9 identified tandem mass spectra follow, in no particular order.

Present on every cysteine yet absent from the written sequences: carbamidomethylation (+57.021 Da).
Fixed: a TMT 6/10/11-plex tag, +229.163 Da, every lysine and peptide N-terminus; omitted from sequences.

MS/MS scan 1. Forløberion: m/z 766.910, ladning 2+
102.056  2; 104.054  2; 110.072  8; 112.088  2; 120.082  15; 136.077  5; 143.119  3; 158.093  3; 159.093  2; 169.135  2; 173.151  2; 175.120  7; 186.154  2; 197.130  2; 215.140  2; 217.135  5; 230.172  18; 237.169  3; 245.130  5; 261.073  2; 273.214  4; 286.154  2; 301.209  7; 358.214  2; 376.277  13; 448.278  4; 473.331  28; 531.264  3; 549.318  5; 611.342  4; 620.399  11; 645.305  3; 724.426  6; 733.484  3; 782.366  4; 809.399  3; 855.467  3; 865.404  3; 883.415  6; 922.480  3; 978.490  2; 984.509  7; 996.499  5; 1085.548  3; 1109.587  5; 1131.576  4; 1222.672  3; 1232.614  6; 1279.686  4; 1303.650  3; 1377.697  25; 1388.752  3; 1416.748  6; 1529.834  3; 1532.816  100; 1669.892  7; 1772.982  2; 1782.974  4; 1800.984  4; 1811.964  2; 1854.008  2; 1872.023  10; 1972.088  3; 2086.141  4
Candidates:
1. AFYIMEFVAGR (very strong)
Mods: only the fixed ones; Chemical formula: C70[13C]4H110N15[15N]O17S; Explained intensity: 50%
Peak annotations: [(102.056, "imm E"), (104.054, "imm M"), (112.088, "imm R-NH3"), (120.082, "imm F"), (136.077, "imm Y"), (158.093, "y1-NH3+"), (175.120, "y1+"), (230.172, "whole tag"), (273.214, "a1+"), (286.154, "y3-NH3+"), (301.209, "b1+"), (448.278, "b2+"), (549.318, "y5+"), (611.342, "b3+"), (724.426, "b4+"), (809.399, "y7+"), (855.467, "b5+"), (922.480, "y8+"), (984.509, "b6+"), (1085.548, "y9+"), (1131.576, "b7+"), (1232.614, "y10+"), (1532.816, "parent+")]

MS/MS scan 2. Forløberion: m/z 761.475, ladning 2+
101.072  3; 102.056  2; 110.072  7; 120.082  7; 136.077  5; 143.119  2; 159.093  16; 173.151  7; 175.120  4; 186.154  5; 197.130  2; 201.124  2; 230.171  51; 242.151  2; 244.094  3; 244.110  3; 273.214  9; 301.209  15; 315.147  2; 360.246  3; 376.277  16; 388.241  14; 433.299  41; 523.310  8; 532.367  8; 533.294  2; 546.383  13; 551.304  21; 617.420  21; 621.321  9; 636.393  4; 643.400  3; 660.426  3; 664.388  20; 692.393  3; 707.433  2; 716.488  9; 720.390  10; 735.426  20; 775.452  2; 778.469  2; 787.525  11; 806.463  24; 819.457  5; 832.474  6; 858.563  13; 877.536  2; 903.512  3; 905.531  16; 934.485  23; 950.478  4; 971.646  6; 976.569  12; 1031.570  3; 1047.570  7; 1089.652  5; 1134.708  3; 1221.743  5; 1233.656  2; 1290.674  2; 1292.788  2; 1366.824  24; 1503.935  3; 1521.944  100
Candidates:
1. ASYLAAVALGK (very strong)
Mods: only the fixed ones; Chemical formula: C65[13C]8H122N14[15N]2O18; Explained intensity: 72%
Peak annotations: [(136.077, "imm Y"), (230.171, "whole tag"), (242.151, "int. AAV"), (273.214, "a1+"), (301.209, "b1+"), (360.246, "a2+"), (376.277, "y1+"), (388.241, "b2+"), (433.299, "y2+"), (523.310, "a3+"), (533.294, "b3-H2O+"), (546.383, "y3+"), (551.304, "b3+"), (617.420, "y4+"), (636.393, "a4+"), (664.388, "b4+"), (707.433, "a5+"), (716.488, "y5+"), (735.426, "b5+"), (778.469, "a6+"), (787.525, "y6+"), (806.463, "b6+"), (858.563, "y7+"), (877.536, "a7+"), (905.531, "b7+"), (971.646, "y8+"), (976.569, "b8+"), (1089.652, "b9+"), (1134.708, "y9+"), (1221.743, "y10+"), (1521.944, "parent+")]

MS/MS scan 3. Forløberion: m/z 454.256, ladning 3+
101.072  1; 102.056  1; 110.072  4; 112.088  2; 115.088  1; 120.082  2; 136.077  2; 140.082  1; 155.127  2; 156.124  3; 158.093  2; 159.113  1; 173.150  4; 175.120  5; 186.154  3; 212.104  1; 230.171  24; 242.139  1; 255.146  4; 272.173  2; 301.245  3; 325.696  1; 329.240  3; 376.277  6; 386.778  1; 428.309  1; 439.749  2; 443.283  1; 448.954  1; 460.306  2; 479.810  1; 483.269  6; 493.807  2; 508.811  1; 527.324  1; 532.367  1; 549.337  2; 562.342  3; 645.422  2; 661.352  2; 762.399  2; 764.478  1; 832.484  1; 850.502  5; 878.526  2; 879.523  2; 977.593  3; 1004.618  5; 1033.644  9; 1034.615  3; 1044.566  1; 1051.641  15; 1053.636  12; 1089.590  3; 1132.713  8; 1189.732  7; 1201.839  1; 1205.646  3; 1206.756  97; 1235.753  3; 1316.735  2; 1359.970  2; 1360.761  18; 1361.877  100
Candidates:
1. YRETVPNPR (strong)
Mods: only the fixed ones; Chemical formula: C57[13C]4H98N17[15N]O17; Explained intensity: 18%
Peak annotations: [(102.056, "imm E"), (112.088, "imm R-NH3"), (136.077, "imm Y"), (158.093, "y1-NH3+"), (175.120, "y1+"), (230.171, "whole tag"), (242.139, "y4++"), (255.146, "y2-NH3+"), (272.173, "y2+"), (439.749, "b5++"), (483.269, "y4+"), (549.337, "b2+"), (661.352, "b3-NH3+"), (762.399, "b4-NH3+"), (1089.590, "b7+"), (1360.761, "parent+")]

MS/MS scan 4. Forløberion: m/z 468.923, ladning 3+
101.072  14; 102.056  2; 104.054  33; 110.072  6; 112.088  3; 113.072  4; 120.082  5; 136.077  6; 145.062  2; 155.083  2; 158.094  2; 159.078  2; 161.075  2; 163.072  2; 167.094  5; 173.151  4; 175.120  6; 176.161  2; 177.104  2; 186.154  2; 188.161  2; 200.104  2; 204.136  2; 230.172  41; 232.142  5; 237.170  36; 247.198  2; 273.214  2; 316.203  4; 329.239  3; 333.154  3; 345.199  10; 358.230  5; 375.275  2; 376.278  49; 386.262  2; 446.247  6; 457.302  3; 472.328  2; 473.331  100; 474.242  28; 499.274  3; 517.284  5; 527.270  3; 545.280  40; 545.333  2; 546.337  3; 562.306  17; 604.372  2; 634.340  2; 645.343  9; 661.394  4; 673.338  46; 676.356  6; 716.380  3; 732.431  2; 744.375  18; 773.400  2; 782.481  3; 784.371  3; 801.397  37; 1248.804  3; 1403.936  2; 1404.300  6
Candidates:
1. DEAQAGMPK (very strong)
Mods: only the fixed ones; Chemical formula: C54[13C]8H103N13[15N]2O19S; Explained intensity: 78%
Peak annotations: [(101.072, "imm Q"), (102.056, "imm E"), (104.054, "imm M"), (200.104, "int. AQ"), (230.172, "whole tag"), (237.170, "y2++"), (345.199, "b1+"), (376.278, "y1+"), (446.247, "a2+"), (473.331, "y2+"), (474.242, "b2+"), (517.284, "a3+"), (527.270, "b3-H2O+"), (545.280, "b3+"), (604.372, "y3+"), (645.343, "a4+"), (661.394, "y4+"), (673.338, "b4+"), (716.380, "a5+"), (732.431, "y5+"), (744.375, "b5+"), (773.400, "a6+"), (784.371, "b6-NH3+"), (801.397, "b6+")]

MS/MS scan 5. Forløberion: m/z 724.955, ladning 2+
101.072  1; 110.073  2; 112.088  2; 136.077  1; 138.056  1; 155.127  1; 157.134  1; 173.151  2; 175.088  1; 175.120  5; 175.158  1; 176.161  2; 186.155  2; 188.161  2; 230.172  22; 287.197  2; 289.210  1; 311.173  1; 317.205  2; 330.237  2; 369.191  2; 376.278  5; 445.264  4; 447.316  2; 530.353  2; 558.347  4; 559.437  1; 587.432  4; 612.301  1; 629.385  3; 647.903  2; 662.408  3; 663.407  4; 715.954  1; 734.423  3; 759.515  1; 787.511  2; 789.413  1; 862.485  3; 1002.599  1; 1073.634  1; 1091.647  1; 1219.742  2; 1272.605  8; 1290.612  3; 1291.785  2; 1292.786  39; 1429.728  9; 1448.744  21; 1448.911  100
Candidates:
1. KAESQAK (strong)
Mods: only the fixed ones; Chemical formula: C55[13C]12H116N13[15N]3O18; Explained intensity: 52%
Peak annotations: [(101.072, "imm Q"), (230.172, "whole tag"), (376.278, "y1+"), (447.316, "y2+"), (558.347, "y3-NH3+"), (559.437, "a1+"), (587.432, "b1+"), (662.408, "y4+"), (715.954, "parent-H2O++"), (759.515, "a3+"), (787.511, "b3+"), (862.485, "y6+"), (1002.599, "b5+"), (1073.634, "b6+"), (1448.911, "parent+")]

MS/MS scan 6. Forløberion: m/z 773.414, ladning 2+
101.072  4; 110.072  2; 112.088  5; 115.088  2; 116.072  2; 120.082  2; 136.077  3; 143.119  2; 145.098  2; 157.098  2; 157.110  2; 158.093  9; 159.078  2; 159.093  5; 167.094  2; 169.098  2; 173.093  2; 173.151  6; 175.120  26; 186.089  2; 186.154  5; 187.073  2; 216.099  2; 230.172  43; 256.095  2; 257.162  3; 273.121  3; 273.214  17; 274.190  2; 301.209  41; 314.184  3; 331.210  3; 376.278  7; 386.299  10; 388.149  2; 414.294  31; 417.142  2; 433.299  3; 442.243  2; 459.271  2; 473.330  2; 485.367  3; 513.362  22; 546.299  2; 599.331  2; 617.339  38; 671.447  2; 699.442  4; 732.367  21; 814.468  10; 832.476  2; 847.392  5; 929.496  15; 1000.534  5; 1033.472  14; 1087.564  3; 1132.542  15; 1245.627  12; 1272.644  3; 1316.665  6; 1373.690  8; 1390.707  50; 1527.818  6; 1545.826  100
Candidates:
1. AIVWDDASQGVR (very strong)
Mods: only the fixed ones; Chemical formula: C65[13C]4H109N18[15N]O21; Explained intensity: 80%
Peak annotations: [(101.072, "imm Q"), (112.088, "imm R-NH3"), (157.098, "int. GV"), (157.110, "y1-H2O+"), (158.093, "y1-NH3+"), (159.078, "int. AS"), (159.093, "imm W"), (175.120, "y1+"), (186.089, "int. QG"), (187.073, "int. DA"), (216.099, "int. SQ"), (230.172, "whole tag"), (257.162, "y2-NH3+"), (273.121, "int. SQG"), (273.214, "a1+"), (274.190, "y2+"), (301.209, "b1+"), (314.184, "y3-NH3+"), (331.210, "y3+"), (386.299, "a2+"), (414.294, "b2+"), (417.142, "int. WDD"), (442.243, "y4-NH3+"), (459.271, "y4+"), (485.367, "a3+"), (513.362, "b3+"), (546.299, "y5+"), (599.331, "y6-H2O+"), (617.339, "y6+"), (671.447, "a4+"), (699.442, "b4+"), (732.367, "y7+"), (814.468, "b5+"), (847.392, "y8+"), (929.496, "b6+"), (1000.534, "b7+"), (1033.472, "y9+"), (1087.564, "b8+"), (1132.542, "y10+"), (1245.627, "y11+"), (1272.644, "b10+"), (1545.826, "parent+")]

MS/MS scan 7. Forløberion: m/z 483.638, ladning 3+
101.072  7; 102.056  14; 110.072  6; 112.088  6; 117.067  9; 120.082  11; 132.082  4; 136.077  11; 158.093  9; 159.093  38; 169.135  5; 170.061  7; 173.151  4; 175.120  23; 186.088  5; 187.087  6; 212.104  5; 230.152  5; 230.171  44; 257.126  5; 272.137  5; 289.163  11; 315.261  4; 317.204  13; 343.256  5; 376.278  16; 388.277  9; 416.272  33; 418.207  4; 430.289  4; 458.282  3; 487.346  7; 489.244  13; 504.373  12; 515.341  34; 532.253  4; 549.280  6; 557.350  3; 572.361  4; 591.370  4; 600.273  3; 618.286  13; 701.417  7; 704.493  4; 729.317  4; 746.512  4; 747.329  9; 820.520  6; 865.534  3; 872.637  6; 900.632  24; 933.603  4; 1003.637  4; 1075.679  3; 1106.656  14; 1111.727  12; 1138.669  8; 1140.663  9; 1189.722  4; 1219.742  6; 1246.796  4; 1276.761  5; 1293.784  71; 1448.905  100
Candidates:
1. ISLKPNYR (very strong)
Mods: only the fixed ones; Chemical formula: C61[13C]8H115N15[15N]2O16; Explained intensity: 37%
Peak annotations: [(112.088, "imm R-NH3"), (136.077, "imm Y"), (158.093, "y1-NH3+"), (175.120, "y1+"), (230.171, "whole tag"), (315.261, "a1+"), (343.256, "b1+"), (430.289, "b2+"), (532.253, "y4-NH3+"), (549.280, "y4+"), (872.637, "a4+"), (900.632, "b4+"), (1106.656, "y7+"), (1111.727, "b6+"), (1448.905, "parent+")]

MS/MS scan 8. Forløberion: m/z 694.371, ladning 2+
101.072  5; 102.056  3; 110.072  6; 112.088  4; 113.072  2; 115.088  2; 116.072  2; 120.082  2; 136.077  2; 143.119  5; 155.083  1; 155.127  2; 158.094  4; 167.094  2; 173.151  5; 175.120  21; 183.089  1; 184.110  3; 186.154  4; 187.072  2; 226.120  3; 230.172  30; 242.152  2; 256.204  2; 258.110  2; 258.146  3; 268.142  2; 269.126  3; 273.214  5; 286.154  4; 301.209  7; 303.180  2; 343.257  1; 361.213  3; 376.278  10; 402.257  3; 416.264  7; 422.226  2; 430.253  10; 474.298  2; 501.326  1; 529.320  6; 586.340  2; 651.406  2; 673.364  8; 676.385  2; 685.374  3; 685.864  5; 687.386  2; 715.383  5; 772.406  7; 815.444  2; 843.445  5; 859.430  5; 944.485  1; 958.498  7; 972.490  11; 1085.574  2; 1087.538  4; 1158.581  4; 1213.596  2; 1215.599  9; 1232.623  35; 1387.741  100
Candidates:
1. AEVGEGAELQR (very strong)
Mods: only the fixed ones; Chemical formula: C55[13C]4H99N16[15N]O21; Explained intensity: 69%
Peak annotations: [(101.072, "imm Q"), (102.056, "imm E"), (112.088, "imm R-NH3"), (158.094, "y1-NH3+"), (175.120, "y1+"), (230.172, "whole tag"), (258.110, "int. EGA"), (273.214, "a1+"), (286.154, "y2-NH3+"), (301.209, "b1+"), (303.180, "y2+"), (402.257, "a2+"), (416.264, "y3+"), (430.253, "b2+"), (501.326, "a3+"), (529.320, "b3+"), (586.340, "b4+"), (673.364, "y6+"), (685.374, "parent-H2O++"), (685.864, "parent-NH3++"), (687.386, "a5+"), (715.383, "b5+"), (772.406, "b6+"), (815.444, "a7+"), (843.445, "b7+"), (859.430, "y8+"), (958.498, "y9+"), (972.490, "b8+"), (1085.574, "b9+"), (1087.538, "y10+"), (1387.741, "parent+")]

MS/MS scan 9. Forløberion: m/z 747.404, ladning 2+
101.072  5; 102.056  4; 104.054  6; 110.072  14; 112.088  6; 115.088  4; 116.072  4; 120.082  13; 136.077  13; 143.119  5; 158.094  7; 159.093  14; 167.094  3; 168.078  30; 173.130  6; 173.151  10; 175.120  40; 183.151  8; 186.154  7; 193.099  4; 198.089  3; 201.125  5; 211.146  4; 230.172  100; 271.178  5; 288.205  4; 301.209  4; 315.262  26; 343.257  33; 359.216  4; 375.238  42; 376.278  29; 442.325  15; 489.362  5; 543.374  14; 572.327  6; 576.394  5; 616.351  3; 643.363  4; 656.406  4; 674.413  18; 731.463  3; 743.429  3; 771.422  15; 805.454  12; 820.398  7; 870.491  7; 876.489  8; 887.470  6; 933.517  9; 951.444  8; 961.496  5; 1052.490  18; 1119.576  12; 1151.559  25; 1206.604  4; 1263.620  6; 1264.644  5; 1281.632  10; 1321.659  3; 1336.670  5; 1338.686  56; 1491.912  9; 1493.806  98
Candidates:
1. IVTMMAGADSIR (very strong)
Mods: only the fixed ones; Chemical formula: C60[13C]4H113N16[15N]O19S2; Explained intensity: 60%
Peak annotations: [(104.054, "imm M"), (112.088, "imm R-NH3"), (158.094, "y1-NH3+"), (175.120, "y1+"), (230.172, "whole tag"), (271.178, "y2-NH3+"), (288.205, "y2+"), (315.262, "a1+"), (343.257, "b1+"), (375.238, "y3+"), (442.325, "b2+"), (543.374, "b3+"), (656.406, "b4-H2O+"), (674.413, "b4+"), (805.454, "b5+"), (820.398, "y8+"), (876.489, "b6+"), (933.517, "b7+"), (951.444, "y9+"), (1052.490, "y10+"), (1119.576, "b9+"), (1151.559, "y11+"), (1206.604, "b10+"), (1493.806, "parent+")]

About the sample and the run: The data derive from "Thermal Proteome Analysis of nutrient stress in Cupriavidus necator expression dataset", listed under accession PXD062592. The sample was taken from Cupriavidus necator H16. Proteins were proteolysed with trypsin. Instrument for these spectra: Q Exactive. Fragment peaks have been charge-reduced to 1+ wherever their charge could be determined.